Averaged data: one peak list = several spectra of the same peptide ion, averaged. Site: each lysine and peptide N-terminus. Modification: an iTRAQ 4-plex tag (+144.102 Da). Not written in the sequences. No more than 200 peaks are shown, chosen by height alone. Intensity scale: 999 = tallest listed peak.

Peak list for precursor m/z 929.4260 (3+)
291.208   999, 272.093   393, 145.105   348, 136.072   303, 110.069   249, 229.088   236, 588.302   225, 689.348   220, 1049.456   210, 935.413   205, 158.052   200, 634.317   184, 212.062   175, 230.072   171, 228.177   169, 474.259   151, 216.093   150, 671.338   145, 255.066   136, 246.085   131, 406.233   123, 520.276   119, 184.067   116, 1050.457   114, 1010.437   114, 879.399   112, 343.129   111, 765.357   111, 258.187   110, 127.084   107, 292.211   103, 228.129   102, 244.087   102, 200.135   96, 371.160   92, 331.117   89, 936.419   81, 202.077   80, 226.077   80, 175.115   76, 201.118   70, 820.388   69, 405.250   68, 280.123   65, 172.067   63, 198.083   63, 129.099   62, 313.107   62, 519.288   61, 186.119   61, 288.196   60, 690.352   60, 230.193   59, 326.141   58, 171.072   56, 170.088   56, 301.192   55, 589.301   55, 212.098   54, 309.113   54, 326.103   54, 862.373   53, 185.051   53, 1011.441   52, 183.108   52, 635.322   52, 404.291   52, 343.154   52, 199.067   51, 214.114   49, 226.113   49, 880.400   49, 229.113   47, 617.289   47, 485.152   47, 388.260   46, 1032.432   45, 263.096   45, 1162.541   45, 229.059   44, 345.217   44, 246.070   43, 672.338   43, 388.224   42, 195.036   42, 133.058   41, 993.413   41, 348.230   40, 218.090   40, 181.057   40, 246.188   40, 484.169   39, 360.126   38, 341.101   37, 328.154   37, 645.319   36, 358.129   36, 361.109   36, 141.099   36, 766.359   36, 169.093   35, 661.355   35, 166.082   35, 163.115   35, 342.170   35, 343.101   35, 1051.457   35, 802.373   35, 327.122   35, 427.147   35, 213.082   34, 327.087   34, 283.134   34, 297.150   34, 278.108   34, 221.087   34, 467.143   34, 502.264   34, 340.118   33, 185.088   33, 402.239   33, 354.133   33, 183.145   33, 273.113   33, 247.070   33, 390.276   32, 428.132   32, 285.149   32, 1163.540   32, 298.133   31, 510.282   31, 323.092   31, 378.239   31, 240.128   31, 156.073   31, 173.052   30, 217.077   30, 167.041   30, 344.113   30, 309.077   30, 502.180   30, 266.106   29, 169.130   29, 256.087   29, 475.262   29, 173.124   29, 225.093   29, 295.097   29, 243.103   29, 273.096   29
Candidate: LSENTMDNIGNTNDIMNMNNDK
Probability correct: 99%
Explained intensity: 43%; Backbone bonds with an ion: 16 of 21
Interpreted peaks: 145.105 = tag ion, 230.193 = a1, 258.187 = b1, 273.113 = int(GNT), 285.149 = int(NIG), 291.208 = y1, 292.211 = y1 13C, 313.107 = int(SEN-H2O), 331.117 = int(SEN), 343.154 = int(DNI), 344.113 = int(NND), 345.217 = b2, 360.126 = int(NMN), 361.109 = int(MDN), 388.224 = y2-H2O, 406.233 = y2, 474.259 = b3, 475.262 = b3 13C, 502.264 = y3-H2O, 520.276 = y3, 588.302 = b4, 589.301 = b4 13C, 617.289 = y4-NH3, 634.317 = y4, 635.322 = y4 13C, 661.355 = a5, 671.338 = b5-H2O, 672.338 = b5-H2O 13C, 689.348 = b5, 690.352 = b5 13C, 765.357 = y5, 766.359 = y5 13C, 802.373 = b6-H2O, 820.388 = b6, 862.373 = y6-NH3, 879.399 = y6, 880.400 = y6 13C, 935.413 = b7, 936.419 = b7 13C, 993.413 = y7-NH3, 1010.437 = y7, 1011.441 = y7 13C, 1032.432 = b8-NH3, 1049.456 = b8, 1050.457 = b8 13C, 1051.457 = b8 13C2, 1162.541 = b9, 1163.540 = b9 13C

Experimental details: Sample source (organism): Plasmodium falciparum. The peptide ions were fragmented by HCD.